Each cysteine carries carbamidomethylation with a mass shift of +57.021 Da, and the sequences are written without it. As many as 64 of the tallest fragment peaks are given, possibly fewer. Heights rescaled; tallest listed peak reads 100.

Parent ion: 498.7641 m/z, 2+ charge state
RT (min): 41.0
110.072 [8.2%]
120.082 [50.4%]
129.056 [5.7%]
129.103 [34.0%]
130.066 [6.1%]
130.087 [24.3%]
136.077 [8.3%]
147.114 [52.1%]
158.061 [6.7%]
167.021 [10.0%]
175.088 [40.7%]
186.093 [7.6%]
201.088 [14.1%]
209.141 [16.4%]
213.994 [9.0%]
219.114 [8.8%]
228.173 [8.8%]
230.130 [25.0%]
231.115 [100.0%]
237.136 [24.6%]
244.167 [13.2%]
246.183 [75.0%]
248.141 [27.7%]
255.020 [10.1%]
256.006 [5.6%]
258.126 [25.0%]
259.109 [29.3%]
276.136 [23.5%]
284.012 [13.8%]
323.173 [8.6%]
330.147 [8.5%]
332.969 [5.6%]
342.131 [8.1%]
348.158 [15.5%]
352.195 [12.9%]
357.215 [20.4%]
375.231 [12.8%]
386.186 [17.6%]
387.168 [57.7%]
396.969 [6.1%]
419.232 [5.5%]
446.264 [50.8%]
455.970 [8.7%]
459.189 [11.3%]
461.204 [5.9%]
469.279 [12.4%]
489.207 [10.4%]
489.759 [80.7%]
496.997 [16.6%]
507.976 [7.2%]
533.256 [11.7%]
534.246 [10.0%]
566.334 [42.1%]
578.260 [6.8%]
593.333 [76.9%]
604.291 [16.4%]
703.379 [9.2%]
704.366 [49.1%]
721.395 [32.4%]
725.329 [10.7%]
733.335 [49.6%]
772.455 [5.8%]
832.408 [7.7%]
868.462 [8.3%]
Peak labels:
- immonium F, 120.082
- y1-H2O, 129.103
- y1-NH3, 130.087
- y1, 147.114
- AE internal, 201.088
- FA internal, 219.114
- y2-H2O, 228.173
- y2, 246.183
- a2, 248.141
- b2-H2O, 258.126
- b2-NH3, 259.109
- b2, 276.136
- FAE-H2O internal, 330.147
- FAE internal, 348.158
- y6-H2O^2+, 352.195
- y3-H2O, 357.215
- y3, 375.231
- b3-H2O, 386.186
- b3-NH3, 387.168
- y4, 446.264
- parent-H2O^2+, 489.759
- b4-H2O, 533.256
- y5, 593.333
- b5-H2O, 604.291
- y6-H2O, 703.379
- y6-NH3, 704.366
- y6, 721.395
- b6-H2O, 733.335
- b7-H2O, 832.408
- y7, 868.462
Interpretation: QFQFAEVK
Confidence in the match: very high
Formula: C47H69N11O13
Monoisotopic mass: 995.5076 Da
Error: +6.0 ppm
Protein match: Leucine-rich repeat flightless-interacting protein 1 (LRRFIP1, Q32MZ4)
Position in protein: 231-238
Neutral mass: 995.514 Da
Order taken from the database: none

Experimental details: The sample analysed here came from Homo sapiens. Acquired with HCD fragmentation.